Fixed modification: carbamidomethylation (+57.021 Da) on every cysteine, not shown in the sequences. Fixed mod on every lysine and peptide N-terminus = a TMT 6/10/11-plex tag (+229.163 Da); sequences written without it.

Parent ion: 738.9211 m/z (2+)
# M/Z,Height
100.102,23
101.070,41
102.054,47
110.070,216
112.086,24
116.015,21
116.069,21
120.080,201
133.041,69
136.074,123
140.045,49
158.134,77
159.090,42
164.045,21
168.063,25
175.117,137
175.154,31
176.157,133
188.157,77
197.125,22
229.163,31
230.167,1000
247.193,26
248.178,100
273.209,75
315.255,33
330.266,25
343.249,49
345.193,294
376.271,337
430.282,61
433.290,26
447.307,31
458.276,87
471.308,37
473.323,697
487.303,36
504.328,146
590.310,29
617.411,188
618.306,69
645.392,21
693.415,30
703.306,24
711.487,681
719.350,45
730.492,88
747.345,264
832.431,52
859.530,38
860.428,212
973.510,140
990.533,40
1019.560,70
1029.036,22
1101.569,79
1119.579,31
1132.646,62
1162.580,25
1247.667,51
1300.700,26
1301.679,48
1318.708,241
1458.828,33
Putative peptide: DLCEILQK
Assignment confidence: secure
Other candidates: n/a
Chemical formula: C59[13C]8H115N13[15N]2O19S | Share of listed intensity explained: 49% | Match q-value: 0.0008 | Protein: Phospholipid/glycerol acyltransferase domain-containing protein (NEMVEDRAFT_v1g238471, A7RI88) | Position in protein: 739-746 | Organism: Nematostella vectensis | Order not shown by the fragments: none
Matched peaks:
m/z 376.27: y1+
m/z 504.33: y2+
m/z 617.41: y3+
m/z 730.49: y4+
m/z 859.53: y5+
m/z 1019.56: y6+
m/z 1132.65: y7+
m/z 345.19: b1+
m/z 458.28: b2+
m/z 618.31: b3+
m/z 747.35: b4+
m/z 860.43: b5+
m/z 973.51: b6+
m/z 1101.57: b7+
m/z 487.30: y2-NH3+
m/z 430.28: a2+
m/z 590.31: a3+
m/z 719.35: a4+
m/z 832.43: a5+
m/z 101.07: imm(Q)
m/z 102.05: imm(E)
m/z 133.04: imm(C(cam))
m/z 230.17: whole tag

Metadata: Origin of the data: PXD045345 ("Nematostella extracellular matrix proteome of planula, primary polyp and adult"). The sample was obtained from Nematostella vectensis. The sample: material: decellularized mesoglea (extracellular matrix). The peptides result from digestion with trypsin. Instrument used: Q Exactive.